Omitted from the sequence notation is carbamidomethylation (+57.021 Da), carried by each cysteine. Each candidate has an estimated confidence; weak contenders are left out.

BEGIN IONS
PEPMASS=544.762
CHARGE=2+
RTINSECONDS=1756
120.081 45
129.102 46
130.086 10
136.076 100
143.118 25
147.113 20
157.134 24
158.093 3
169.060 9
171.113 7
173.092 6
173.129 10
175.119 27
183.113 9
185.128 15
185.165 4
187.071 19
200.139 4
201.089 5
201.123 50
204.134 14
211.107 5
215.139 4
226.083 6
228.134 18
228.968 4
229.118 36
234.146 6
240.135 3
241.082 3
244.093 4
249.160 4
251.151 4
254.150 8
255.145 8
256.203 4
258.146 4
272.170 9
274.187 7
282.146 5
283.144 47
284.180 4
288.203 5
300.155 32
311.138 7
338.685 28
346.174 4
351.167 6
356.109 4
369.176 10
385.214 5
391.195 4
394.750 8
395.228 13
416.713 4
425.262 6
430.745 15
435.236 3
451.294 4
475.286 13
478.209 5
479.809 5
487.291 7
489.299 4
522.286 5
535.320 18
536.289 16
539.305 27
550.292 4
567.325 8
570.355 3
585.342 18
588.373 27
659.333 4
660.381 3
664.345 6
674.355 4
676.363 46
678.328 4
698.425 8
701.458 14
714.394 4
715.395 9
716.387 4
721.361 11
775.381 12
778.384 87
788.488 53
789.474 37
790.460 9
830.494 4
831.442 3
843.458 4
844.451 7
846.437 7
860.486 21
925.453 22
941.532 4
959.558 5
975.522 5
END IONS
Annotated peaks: imm Y (136.076) | y7 (778.384) | a2 (283.144) | imm F (120.081) | y1 (175.119) | y8 (925.453) | y4 (536.289) | y6 (721.361) | y2 (272.170) | y2-NH3 (255.145) | b2 (311.138) | y5 (664.345) | y1-NH3 (158.093) | y3 (435.236)
Peptide candidates: {"YFGGQTYPR": "99%"}
Mods: none | Molecular formula: C51H69N13O14 | Intensity explained: 29% | Cleavages seen: 8 of 8 | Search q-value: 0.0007 | Measured neutral mass: 1087.509 Da

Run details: Experimental condition: organism: Metallosphaera javensis and Candidatus Micrarchaeota ARM-1; material: whole cells; treatment: co-culture with symbiont ARM-1. Digestion protease: trypsin. Mass spectrometer Orbitrap Exploris 480, fragmentation HCD.